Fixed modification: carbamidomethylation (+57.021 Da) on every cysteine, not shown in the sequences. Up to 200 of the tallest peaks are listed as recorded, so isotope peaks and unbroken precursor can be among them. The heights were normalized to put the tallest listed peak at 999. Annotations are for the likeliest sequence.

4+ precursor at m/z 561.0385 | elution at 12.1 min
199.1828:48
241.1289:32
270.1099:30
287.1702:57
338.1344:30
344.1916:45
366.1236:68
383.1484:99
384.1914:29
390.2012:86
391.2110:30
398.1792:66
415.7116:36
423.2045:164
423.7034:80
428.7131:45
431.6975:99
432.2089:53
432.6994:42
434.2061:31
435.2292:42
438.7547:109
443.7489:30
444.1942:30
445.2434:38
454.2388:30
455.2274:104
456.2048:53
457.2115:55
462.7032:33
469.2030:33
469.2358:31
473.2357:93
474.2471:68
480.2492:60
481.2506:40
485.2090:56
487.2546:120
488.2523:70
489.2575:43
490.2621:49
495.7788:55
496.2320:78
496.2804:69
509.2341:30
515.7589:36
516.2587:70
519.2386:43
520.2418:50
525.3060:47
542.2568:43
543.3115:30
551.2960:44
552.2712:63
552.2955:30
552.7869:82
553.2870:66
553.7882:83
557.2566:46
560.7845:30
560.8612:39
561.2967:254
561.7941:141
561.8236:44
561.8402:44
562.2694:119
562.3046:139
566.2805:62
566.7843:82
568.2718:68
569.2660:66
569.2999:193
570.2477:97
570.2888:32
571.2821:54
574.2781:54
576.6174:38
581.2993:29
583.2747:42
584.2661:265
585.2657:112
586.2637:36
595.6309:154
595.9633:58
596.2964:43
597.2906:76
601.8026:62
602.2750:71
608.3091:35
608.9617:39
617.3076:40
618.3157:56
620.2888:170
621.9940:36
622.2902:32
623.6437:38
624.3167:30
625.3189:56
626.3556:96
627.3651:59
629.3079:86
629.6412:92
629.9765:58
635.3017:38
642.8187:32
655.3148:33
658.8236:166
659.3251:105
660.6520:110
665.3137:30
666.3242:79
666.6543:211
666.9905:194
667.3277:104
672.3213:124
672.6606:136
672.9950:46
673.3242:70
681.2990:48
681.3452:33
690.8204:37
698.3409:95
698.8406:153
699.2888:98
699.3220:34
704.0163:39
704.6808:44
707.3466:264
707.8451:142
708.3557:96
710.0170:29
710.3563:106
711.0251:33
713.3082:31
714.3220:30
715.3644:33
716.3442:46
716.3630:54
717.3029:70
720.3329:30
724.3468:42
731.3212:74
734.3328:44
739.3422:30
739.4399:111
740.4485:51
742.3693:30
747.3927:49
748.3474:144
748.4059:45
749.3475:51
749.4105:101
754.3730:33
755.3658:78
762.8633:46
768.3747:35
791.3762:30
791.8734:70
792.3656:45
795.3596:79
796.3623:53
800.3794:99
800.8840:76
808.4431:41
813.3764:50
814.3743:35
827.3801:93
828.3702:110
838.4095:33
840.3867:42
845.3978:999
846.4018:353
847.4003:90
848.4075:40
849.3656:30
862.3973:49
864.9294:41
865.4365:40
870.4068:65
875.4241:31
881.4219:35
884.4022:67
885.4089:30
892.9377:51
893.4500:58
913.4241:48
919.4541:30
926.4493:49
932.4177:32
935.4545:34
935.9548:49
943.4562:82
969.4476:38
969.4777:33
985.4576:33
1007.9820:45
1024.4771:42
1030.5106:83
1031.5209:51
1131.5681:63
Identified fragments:
mz,ion
845.3978,y7
846.4018,y7 iso1
707.3466,y13^2
569.2999,internal-PNATGK
620.2888,y5
658.8236,y12^2
423.2045,y7^2
595.6309,y17^3
698.8406,y13-17^2
748.3474,y6
707.8451,y13^2 iso1
672.6606,y19^3 iso1
672.3213,y19^3
487.2546,y8^2
828.3702,y7-17
659.3251,y12^2 iso1
800.3794,y15^2
699.2888,internal-PQTENE
570.2477,internal-PQTEN
698.3409,y13-18^2
827.3801,y7-18
629.6412,y18^3 iso1
847.4003,y7 iso2
390.2012,y3
629.3079,y18^3
1030.5106,y9
566.7843,y10^2 iso1
943.4562,y18^2
423.7034,y7^2 iso1
800.8840,y15^2 iso1
731.3212,y6-17
602.2750,y5-18
673.3242,y19^3 iso3
791.8734,y15-17^2
496.2804,b5-18
1131.5681,y10
566.2805,y10^2
601.8026,y11^2
629.9765,y18^3 iso2
595.9633,y17^3 iso1
287.1702,internal-TGK
456.2048,internal-PQTE
749.3475,y6 iso1
892.9377,y17^2
1031.5209,y9 iso1
747.3927,b15^2
199.1828,a2
672.9950,y19^3 iso2
762.8633,y14-18^2
344.1916,internal-TGKG
1007.9820,y19^2
519.2386,y4
596.2964,y17^3 iso2
848.4075,y7 iso3
576.6174,y16^3
515.7589,y9^2
454.2388,b9-18^2
791.3762,y15-18^2
710.0170,y20^3
Call: LIETGKGEPNATGKPQTENEK
P(correct): 0.99
Modified residues: none
Theoretical neutral mass: 2240.1285 Da
Precursor mass error: -1.6 ppm
Measured neutral mass: 2240.125 Da

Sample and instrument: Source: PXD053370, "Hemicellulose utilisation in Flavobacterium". The sample originates from Flavobacterium sp. F52. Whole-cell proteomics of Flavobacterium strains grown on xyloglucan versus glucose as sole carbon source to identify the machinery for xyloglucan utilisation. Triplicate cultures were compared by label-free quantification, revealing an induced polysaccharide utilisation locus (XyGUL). Cultures harvested at mid-late growth, lysed by boiling in LDS buffer, single SDS-PAGE gel band excised, reduced/alkylated, trypsin digested; nanoLC-ESI-MS/MS on Orbitrap Fusion, 60 min gradient, 25 cm column; MaxQuant LFQ. Conditions of this sample: strain: DSM2064 (UW101); material: whole cells; medium: minimal A medium with xyloglucan. Peptides were produced with trypsin as the protease. Recorded on Orbitrap Fusion.